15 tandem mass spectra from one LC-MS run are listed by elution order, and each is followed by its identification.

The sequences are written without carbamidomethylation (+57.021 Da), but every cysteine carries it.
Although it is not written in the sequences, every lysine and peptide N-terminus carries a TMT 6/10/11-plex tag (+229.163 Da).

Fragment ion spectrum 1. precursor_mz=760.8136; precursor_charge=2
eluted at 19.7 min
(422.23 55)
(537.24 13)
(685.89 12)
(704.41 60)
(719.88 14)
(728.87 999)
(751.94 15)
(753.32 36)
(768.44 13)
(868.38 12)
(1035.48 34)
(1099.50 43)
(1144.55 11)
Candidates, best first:
1. M[+15.9949]FEDSEDSCR (0.90)
Formula: C57[13C]4H94N15[15N]O25S2 | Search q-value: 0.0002
Peak annotations: y3 = 422.23, y4 = 537.24, y6 = 753.32, y7 = 868.38, b4 = 768.44, b7 = 1099.50

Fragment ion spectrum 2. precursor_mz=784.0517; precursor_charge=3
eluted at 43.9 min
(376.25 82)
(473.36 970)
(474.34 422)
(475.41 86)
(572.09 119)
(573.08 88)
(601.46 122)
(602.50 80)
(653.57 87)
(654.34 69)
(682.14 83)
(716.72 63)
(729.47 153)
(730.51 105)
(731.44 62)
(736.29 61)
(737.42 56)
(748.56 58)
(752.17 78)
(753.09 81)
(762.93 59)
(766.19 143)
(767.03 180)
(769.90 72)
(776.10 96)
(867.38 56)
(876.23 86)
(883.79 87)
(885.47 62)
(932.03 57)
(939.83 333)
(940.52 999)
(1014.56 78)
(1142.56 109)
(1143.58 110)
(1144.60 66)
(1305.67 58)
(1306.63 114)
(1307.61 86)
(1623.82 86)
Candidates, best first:
1. EEPDNAQEYGCVQQPK (0.99)
Formula: C94[13C]8H158N24[15N]2O35S | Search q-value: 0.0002
Peak annotations: y1 = 376.25, y2 = 473.36, y3 = 601.46, y4 = 729.47, y13++ = 883.79, y14++ = 932.03, b6 = 885.47, b8 = 1142.56, b8++ = 572.09, b9 = 1305.67, b9++ = 653.57, b10++ = 682.14, b14++ = 939.83, b6-H2O = 867.38, b11-H2O++ = 753.09, y2 13C = 474.34

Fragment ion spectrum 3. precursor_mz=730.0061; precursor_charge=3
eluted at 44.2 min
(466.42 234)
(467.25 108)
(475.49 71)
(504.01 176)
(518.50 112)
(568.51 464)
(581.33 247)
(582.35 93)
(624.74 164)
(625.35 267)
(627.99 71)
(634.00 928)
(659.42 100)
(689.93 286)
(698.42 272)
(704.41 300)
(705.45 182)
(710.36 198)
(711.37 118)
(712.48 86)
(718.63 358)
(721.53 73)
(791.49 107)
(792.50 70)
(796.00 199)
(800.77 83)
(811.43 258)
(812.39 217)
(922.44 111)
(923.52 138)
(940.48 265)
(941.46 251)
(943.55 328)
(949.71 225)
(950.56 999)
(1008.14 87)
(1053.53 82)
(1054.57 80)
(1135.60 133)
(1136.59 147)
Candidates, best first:
1. CQSVSSAGELETENYER (0.99)
Formula: C86[13C]4H143N24[15N]O36S | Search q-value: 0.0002
Peak annotations: y3 = 467.25, y4 = 581.33, y5 = 710.36, y6 = 811.43, y7 = 940.48, y8 = 1053.53, b4 = 704.41, b5 = 791.49, b7++ = 475.49, b8++ = 504.01, b9 = 1135.60, b9++ = 568.51, b10++ = 624.74, y7-H2O = 922.44, y4 13C = 582.35, y5 13C = 711.37

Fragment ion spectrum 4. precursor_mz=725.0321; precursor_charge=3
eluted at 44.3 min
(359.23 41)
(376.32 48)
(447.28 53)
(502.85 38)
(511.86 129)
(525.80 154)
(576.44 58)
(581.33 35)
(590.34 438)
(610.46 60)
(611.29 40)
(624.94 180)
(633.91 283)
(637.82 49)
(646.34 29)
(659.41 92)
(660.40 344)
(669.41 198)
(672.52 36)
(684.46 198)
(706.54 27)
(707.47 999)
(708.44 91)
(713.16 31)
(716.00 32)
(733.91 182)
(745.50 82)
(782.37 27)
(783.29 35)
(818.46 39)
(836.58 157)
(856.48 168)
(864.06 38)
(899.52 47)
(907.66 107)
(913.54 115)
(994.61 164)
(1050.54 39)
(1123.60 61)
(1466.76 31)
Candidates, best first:
1. EPLDGDGHESAEPYAK (0.99)
Formula: C89[13C]8H147N21[15N]2O33 | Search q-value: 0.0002
Peak annotations: y1 = 376.32, y2 = 447.28, y3 = 610.46, y4 = 707.47, y5 = 836.58, y6 = 907.66, y7 = 994.61, y8 = 1123.60, y10++ = 659.41, y12++ = 745.50, b1 = 359.23, b4 = 684.46, b6 = 856.48, b7 = 913.54, b8 = 1050.54, b8++ = 525.80, b9++ = 590.34, b10++ = 633.91, b11++ = 669.41, b12 = 1466.76, b12++ = 733.91, b13++ = 782.37, b14++ = 864.06, y5-H2O = 818.46, b9-H2O++ = 581.33, b10-H2O++ = 624.94, b11-H2O++ = 660.40, y4 13C = 708.44

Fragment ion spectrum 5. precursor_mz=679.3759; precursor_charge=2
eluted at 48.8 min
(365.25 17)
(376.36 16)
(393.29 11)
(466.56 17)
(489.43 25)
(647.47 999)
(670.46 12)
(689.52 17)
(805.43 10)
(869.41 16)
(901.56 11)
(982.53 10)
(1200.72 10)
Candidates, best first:
1. YM[+15.9949]EAELK (0.90)
Formula: C55[13C]8H102N10[15N]2O18S | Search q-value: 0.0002
Peak annotations: y1 = 376.36, y2 = 489.43, b1 = 393.29, b5 = 869.41, b6 = 982.53, a1 = 365.25

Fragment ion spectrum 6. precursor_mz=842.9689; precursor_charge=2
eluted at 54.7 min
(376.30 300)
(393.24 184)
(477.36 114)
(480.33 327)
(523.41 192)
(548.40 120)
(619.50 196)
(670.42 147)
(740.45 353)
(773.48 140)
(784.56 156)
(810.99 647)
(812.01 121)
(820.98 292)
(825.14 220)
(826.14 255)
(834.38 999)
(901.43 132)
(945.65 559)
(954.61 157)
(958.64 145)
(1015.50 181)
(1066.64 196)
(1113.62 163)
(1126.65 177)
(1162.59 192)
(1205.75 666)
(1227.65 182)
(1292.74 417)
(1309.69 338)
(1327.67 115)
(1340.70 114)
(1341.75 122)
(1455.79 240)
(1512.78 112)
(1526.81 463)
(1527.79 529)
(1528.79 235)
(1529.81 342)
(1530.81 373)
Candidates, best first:
1. YSPYPTQAATK (0.99)
Formula: C72[13C]8H123N15[15N]2O22 | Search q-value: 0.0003
Peak annotations: y1 = 376.30, y2 = 477.36, y3 = 548.40, y4 = 619.50, y7 = 945.65, y9 = 1205.75, y10 = 1292.74, b1 = 393.24, b2 = 480.33, b4 = 740.45, b7 = 1066.64, b10 = 1309.69, precursor-H2O++ = 834.38

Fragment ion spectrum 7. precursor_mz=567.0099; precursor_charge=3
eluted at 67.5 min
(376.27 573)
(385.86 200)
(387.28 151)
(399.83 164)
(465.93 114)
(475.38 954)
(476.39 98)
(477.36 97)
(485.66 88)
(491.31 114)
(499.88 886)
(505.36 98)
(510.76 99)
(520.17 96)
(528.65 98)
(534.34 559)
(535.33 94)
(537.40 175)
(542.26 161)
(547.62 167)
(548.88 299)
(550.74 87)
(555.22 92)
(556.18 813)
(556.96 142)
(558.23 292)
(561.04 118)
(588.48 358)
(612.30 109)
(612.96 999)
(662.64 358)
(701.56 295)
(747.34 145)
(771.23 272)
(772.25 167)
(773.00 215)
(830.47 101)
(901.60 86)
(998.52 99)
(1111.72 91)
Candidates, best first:
1. RPGEEAELLVK (0.99)
Formula: C70[13C]8H133N17[15N]2O22 | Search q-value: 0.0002
Peak annotations: y1 = 376.27, y2 = 475.38, y3 = 588.48, y4 = 701.56, y5 = 830.47, y6 = 901.60, b5++ = 399.83, b7 = 998.52, b7++ = 499.88, b8 = 1111.72, b8++ = 556.18, b9++ = 612.96, b10++ = 662.64, precursor-H2O+++ = 561.04, y2 13C = 476.39

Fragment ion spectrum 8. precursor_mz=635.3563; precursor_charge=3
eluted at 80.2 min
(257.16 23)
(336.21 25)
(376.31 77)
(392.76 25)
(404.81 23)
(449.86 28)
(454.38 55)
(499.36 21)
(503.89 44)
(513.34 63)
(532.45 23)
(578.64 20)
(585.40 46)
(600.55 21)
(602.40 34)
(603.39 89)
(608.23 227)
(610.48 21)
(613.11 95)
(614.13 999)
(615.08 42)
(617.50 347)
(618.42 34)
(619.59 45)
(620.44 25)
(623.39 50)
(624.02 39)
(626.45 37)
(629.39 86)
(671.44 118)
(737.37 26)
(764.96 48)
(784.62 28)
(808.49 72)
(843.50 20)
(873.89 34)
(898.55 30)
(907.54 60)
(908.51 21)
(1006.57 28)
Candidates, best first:
1. M[+15.9949]CSLAVVNLGTHK (0.99)
Formula: C76[13C]8H144N20[15N]2O23S2 | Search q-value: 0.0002
Peak annotations: y1 = 376.31, y2 = 513.34, y2++ = 257.16, y4 = 671.44, y4++ = 336.21, y5 = 784.62, y5++ = 392.76, y6 = 898.55, y6++ = 449.86, y7++ = 499.36, b4 = 737.37, b5 = 808.49, b6 = 907.54, b6++ = 454.38, b7 = 1006.57, b9++ = 617.50, b9-H2O++ = 608.23, precursor-H2O+++ = 629.39, b6 13C = 908.51

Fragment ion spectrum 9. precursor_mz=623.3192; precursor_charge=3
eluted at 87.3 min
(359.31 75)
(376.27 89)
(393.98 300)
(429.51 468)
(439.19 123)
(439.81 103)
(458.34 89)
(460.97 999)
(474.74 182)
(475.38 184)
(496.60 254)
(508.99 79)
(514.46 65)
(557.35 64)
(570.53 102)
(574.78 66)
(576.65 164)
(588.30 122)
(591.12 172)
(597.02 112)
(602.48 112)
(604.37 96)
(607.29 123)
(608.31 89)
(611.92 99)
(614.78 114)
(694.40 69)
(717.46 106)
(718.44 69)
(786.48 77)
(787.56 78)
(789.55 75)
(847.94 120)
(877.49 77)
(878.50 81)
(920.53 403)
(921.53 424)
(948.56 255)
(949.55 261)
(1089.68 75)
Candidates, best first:
1. SVTSLCAPEYENIR (0.90)
Formula: C77[13C]4H131N20[15N]O27S | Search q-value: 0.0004
Peak annotations: y5 = 694.40, y7 = 920.53, y7++ = 460.97, y8++ = 496.60, y9++ = 576.65, b4 = 604.37, b5 = 717.46, b5++ = 359.31, b6 = 877.49, b7 = 948.56, b7++ = 474.74, b9++ = 588.30

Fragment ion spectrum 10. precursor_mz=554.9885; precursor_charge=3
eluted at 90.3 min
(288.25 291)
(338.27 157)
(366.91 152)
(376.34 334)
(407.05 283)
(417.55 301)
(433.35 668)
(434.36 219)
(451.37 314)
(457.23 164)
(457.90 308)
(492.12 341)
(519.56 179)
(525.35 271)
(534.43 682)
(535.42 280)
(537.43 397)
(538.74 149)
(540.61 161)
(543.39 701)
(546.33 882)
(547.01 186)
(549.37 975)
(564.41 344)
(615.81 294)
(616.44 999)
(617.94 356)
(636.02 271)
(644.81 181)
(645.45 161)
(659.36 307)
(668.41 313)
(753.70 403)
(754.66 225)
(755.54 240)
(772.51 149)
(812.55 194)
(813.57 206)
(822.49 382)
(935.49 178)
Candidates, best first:
1. LQPMITSETGK (0.90)
Formula: C67[13C]8H129N15[15N]2O22S | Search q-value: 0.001
Peak annotations: y1 = 376.34, y2 = 433.35, y3 = 534.43, b5 = 812.55, b5++ = 407.05, b6++ = 457.23, b9++ = 615.81, b10++ = 644.81, y4-H2O = 645.45, y5-H2O++ = 366.91, b7-H2O++ = 492.12, precursor-H2O+++ = 549.37, y2 13C = 434.36, y3 13C = 535.42

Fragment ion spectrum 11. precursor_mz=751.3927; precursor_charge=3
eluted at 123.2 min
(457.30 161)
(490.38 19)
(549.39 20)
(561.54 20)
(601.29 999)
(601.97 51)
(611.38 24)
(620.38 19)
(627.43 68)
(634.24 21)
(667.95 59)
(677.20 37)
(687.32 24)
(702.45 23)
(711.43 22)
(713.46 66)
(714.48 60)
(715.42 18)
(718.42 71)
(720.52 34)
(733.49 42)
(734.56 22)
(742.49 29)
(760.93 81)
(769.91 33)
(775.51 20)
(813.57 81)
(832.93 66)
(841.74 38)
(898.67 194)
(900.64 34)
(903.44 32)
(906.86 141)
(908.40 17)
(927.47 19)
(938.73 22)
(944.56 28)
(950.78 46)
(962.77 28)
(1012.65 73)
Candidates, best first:
1. TSFVEDTETLSVSGIPNAR (0.90)
Formula: C94[13C]4H159N24[15N]O35 | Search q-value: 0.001
Peak annotations: y4 = 457.30, y6 = 627.43, y8 = 813.57, y9 = 900.64, b11++ = 720.52, b15++ = 898.67, b5-H2O = 775.51, b12-H2O++ = 760.93

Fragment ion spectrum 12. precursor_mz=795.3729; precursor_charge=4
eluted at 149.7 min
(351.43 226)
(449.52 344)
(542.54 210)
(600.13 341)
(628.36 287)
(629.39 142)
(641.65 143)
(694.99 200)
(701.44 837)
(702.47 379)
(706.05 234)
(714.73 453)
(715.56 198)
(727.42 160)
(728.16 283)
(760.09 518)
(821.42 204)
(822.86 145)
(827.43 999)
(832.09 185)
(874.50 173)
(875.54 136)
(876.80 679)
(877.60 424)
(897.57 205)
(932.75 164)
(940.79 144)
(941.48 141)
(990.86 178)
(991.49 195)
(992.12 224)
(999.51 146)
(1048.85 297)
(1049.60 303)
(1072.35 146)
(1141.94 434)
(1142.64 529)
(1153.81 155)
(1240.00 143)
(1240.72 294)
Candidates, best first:
1. GHNYPVWDTQFSPYGYYFVSGGHDR (0.90)
Formula: C146[13C]4H197N36[15N]O41 | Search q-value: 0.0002
Peak annotations: y6 = 628.36, y7 = 727.42, y8 = 874.50, y15++ = 876.80, y16++ = 940.79, y17++ = 990.86, y18++ = 1048.85, y19++ = 1141.94, y21++ = 1240.00, b4 = 701.44, b4++ = 351.43, b6 = 897.57, b6++ = 449.52, b7++ = 542.54, b8++ = 600.13, b10++ = 714.73, y6 13C = 629.39, b4 13C = 702.47

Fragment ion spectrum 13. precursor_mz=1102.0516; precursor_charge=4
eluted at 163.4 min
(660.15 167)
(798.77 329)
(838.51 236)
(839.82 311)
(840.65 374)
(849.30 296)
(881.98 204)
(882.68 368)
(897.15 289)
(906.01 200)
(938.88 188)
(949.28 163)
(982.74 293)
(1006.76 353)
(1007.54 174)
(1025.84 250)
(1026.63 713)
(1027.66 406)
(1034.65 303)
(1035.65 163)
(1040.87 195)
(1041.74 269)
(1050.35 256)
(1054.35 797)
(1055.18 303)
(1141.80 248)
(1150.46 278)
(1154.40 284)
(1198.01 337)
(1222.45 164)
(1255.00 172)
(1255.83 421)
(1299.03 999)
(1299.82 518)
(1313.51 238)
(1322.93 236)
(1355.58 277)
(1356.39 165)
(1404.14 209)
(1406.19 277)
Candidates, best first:
1. HQQQSPVSQSMQTLSDSLSGSSLYSTSANLPVMGHEK (0.90)
Formula: C180[13C]8H304N50[15N]2O65S2 | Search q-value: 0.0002
Peak annotations: y7 = 1026.63, y14++ = 881.98, y17++ = 1025.84, y18++ = 1054.35, y20++ = 1154.40, y21++ = 1198.01, y22++ = 1255.00, y23++ = 1299.03, y24++ = 1355.58, y25++ = 1406.19, b5 = 838.51, b7 = 1034.65, b13++ = 849.30, b15++ = 949.28, b16++ = 1006.76, b17++ = 1050.35, b19++ = 1150.46, b21++ = 1222.45, b24++ = 1404.14, y21+++ or b12++ = 798.77, y7 13C = 1027.66, b7 13C = 1035.65

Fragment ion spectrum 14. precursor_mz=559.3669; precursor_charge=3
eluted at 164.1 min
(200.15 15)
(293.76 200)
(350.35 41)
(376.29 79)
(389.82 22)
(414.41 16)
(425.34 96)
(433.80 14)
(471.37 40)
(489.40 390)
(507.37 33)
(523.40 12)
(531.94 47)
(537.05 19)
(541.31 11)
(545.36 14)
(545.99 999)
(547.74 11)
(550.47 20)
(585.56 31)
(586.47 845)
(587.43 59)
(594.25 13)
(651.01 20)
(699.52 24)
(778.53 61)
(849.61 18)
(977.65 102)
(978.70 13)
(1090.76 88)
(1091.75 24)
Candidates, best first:
1. IQPPIAQLPIK (0.99)
Formula: C74[13C]8H140N16[15N]2O18 | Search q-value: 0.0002
Peak annotations: y1 = 376.29, y2 = 489.40, y3 = 586.47, y3++ = 293.76, y4 = 699.52, y4++ = 350.35, b5 = 778.53, b5++ = 389.82, b6 = 849.61, b6++ = 425.34, b7 = 977.65, b8 = 1090.76, b8++ = 545.99, b9-H2O++ = 585.56, y3 13C = 587.43, b7 13C = 978.70

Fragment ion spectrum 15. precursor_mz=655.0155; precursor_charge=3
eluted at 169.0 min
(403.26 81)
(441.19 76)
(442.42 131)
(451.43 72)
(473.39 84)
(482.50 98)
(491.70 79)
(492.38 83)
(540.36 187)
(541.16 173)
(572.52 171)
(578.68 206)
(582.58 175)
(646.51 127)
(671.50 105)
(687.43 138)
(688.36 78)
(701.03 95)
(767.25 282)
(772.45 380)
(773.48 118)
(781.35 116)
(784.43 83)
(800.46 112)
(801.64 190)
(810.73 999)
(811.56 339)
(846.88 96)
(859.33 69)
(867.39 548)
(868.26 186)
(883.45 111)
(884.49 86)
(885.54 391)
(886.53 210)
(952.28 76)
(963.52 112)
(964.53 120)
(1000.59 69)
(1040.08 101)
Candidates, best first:
1. DQVLDTVYLFHMPR (0.99)
Formula: C87[13C]4H140N21[15N]O24S | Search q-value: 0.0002
Peak annotations: y3 = 403.26, y4 = 540.36, y5 = 687.43, y7 = 963.52, y7++ = 482.50, b2 = 473.39, b3 = 572.52, b6++ = 451.43, b7 = 1000.59, b6-H2O = 883.45, y9++ or b8++ = 582.58, y6 or b5 = 800.46, y5 13C = 688.36

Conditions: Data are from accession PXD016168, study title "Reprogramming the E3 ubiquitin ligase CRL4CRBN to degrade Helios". Sample organism: Homo sapiens. Sample conditions: run type: fraction series; strain: Jurkat; material: cells; health: T-cell acute lymphoblastic leukemia cell line; time: 4 hours; tmt channels: vehicle (DMSO) x3, ALV1 1 µM, ALV2 1 µM; fraction: 23. Digestion was done with trypsin. Precursors were fragmented using CID; instrument: Orbitrap Fusion Lumos. Fragment tolerance: 0.5 m/z.